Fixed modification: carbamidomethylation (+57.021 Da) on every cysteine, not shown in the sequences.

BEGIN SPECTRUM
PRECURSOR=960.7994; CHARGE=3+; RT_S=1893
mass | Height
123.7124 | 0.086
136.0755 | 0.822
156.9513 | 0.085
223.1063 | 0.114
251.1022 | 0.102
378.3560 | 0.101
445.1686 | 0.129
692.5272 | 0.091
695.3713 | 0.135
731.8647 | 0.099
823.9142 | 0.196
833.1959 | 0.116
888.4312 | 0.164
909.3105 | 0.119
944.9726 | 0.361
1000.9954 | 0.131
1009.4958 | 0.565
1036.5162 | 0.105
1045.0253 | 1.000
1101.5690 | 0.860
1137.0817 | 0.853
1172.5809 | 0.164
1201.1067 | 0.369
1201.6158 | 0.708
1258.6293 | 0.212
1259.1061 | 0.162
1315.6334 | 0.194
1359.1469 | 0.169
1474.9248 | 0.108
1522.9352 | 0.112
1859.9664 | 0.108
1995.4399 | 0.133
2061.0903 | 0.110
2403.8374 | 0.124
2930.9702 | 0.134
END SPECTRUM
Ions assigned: 695.3713 y13++; 823.9142 y15++; 888.4312 y16++; 944.9726 y17++; 1009.4958 y18++; 1045.0253 y19++; 1101.5690 y20++; 1137.0817 y21++; 1172.5809 y22++; 1201.1067 y23++; 1258.6293 y24++; 1315.6334 y25++; 1359.1469 y26++; 251.1022 b2+; 1000.9954 y18-NH3++; 1036.5162 y19-NH3++; 223.1063 a2+; 136.0755 Imm-Y; 1201.6158 y23++ iso1
Putative IDs:
- YSNDGAALAELEEQAASANKPNFRGTR, almost certain, 99%
Matched intensity: 80%; Protein: A-kinase anchor protein 4 (AKAP4, Q5JQC9); Location: 714-740; Organism: Homo sapiens; Measured neutral mass: 2879.376 Da; Residues the ladder does not order: E13-Q14, A15-R27

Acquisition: Organism(s): Homo sapiens. Sample conditions: material: ejaculated spermatozoa. Enzymatic digestion was performed using trypsin. The data were collected using HCD fragmentation.